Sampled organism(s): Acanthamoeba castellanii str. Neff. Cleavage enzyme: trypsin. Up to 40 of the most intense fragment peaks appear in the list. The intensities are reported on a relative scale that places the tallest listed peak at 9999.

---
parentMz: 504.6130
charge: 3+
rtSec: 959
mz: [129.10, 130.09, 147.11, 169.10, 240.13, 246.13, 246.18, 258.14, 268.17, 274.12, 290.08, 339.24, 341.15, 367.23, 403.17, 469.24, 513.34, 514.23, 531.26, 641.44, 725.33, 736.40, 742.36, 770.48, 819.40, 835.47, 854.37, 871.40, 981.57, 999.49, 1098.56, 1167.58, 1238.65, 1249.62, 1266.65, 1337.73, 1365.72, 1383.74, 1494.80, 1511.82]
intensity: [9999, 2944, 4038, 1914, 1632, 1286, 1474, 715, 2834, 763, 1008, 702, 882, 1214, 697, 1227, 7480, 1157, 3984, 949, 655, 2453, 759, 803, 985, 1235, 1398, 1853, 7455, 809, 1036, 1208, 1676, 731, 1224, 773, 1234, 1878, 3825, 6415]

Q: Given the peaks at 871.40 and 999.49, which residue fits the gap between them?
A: Difference 128.09, in line with lysine (K) (residue mass 128.09).

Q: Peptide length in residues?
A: Residue count: 13.

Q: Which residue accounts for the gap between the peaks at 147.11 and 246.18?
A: Subtraction gives 99.07, which matches the residue mass of valine (V) (99.07).

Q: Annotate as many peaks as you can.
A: 129.10 -> y(1)-H2O, 130.09 -> y(1)-NH3, 147.11 -> y(1), 169.10 -> internal PA, 240.13 -> b(2)-H2O, 246.13 -> internal C(+57.02)L-CO, 246.18 -> y(2), 258.14 -> b(2), 268.17 -> internal PAV, 274.12 -> internal C(+57.02)L, 290.08 -> internal EC(+57.02), 341.15 -> internal PNE, 367.23 -> internal PAVV, 403.17 -> internal EC(+57.02)L, 469.24 -> internal PNEK, 513.34 -> y(5), 514.23 -> b(4)-NH3, 531.26 -> b(4), 641.44 -> y(6), 725.33 -> b(6)-NH3, 742.36 -> b(6), 770.48 -> y(7), 854.37 -> b(7)-NH3, 871.40 -> b(7), 981.57 -> y(9), 999.49 -> b(8), 1167.58 -> b(10), 1238.65 -> a(11), 1249.62 -> b(11)-NH3, 1266.65 -> b(11), 1337.73 -> a(12), 1365.72 -> b(12), 1383.74 -> y(12), 1511.82 -> precursor

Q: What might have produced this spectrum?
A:
- KEC(+57.02)LPNEKPAVVK (high)

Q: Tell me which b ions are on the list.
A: b2, b4, b6, b7, b8, b10, b11 and b12.

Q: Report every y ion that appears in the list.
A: y1, y2, y5, y6, y7, y9 and y12.